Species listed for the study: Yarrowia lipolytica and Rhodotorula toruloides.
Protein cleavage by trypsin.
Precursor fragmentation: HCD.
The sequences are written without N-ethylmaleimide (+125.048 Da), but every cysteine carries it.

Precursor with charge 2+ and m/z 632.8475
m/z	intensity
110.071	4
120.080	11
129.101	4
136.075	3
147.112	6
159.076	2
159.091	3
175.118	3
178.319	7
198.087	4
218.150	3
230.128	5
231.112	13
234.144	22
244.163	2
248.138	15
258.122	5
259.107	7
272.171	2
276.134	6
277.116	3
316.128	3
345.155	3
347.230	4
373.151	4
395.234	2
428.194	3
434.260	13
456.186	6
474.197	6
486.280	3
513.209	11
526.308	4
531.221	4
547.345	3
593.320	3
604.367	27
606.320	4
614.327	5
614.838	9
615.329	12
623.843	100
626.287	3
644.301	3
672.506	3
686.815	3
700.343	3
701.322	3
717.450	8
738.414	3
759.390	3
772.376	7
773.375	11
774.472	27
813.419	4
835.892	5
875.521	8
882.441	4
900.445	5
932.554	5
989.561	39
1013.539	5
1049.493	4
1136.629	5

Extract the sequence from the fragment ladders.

With a charge of 2+, the precursor at m/z 632.8475 amounts to 1263.680 Da as a neutral molecule.

y-ion ladder, read starting at the C-terminus, from H2O plus a proton (19.018):
y1 147.112: +128.094 = K
y2 234.144: +87.032 = S
y3 347.230: +113.086 = L/I
y4 434.260: +87.030 = S
y5 547.345: +113.085 = L/I
y6 604.367: +57.022 = G
y7 717.450: +113.083 = L/I
y8 774.472: +57.022 = G
y9 875.521: +101.049 = T
y? 989.561: +114.040 = possibly N, or G + G
y? 1136.629: +147.068 = F
Interval from the last y ion to the full peptide (MH+): 128.06 = Q

The steps fix QF[114.040]TGLGLSLSK, where a mass stands for residues that they leave open. L stands for leucine or isoleucine, which have the same mass.

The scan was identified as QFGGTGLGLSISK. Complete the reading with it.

Gap 114.040 -> GG (114.043)
The peptide's calculated mass is 1263.682 Da.

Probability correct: 99%
Matched peaks: immonium F at 120.08 | y1-H2O at 129.10 | y1 at 147.11 | int. GT at 159.08 | y2 at 234.14 | a2 at 248.14 | b2-H2O at 258.12 | b2-NH3 at 259.11 | b2 at 276.13 | b3-NH3 at 316.13 | y3 at 347.23 | b4-NH3 at 373.15 | y4 at 434.26 | b5-NH3 at 474.20 | y11-H2O 2+ at 486.28 | b6-NH3 at 531.22 | y5 at 547.35 | y6 at 604.37 | parent-H2O 2+ at 623.84 | b7-NH3 at 644.30 | b8-H2O at 700.34 | b8-NH3 at 701.32 | y7 at 717.45 | y8 at 774.47 | b9-H2O at 813.42 | y9 at 875.52 | y11 at 989.56 | b11-H2O at 1013.54 | y12 at 1136.63